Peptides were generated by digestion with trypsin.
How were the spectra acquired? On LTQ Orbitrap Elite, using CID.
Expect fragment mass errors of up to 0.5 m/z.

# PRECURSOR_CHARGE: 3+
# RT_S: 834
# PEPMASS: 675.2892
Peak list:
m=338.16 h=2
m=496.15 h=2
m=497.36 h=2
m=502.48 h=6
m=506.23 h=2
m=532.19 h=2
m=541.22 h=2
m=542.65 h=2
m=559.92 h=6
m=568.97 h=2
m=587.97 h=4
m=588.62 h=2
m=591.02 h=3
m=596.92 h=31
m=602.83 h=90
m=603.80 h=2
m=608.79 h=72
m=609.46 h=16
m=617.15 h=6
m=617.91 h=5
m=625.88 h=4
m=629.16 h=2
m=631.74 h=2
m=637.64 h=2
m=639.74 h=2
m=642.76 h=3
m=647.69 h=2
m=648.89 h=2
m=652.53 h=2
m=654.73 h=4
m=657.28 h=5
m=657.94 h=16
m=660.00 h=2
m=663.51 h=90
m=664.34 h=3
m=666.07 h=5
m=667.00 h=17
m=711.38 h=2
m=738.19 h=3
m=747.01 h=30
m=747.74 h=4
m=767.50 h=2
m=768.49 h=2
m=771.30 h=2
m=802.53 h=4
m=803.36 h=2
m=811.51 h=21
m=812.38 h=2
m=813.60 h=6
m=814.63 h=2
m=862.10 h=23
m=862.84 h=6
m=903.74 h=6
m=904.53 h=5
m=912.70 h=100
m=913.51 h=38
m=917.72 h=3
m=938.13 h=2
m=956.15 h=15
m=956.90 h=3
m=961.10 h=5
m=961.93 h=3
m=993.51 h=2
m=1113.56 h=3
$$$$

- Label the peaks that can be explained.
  {"559.92": "y11^2", "608.79": "y17^3", "657.94": "y13-H2O^2", "667.00": "y13^2", "747.01": "y14^2", "811.51": "y15^2", "862.10": "y16^2", "912.70": "y17^2", "956.15": "y18^2"}

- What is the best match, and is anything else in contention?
  LSTTEC[Carbamidomethyl]VDDSGESHGSNTK
Confidence in the match: 99%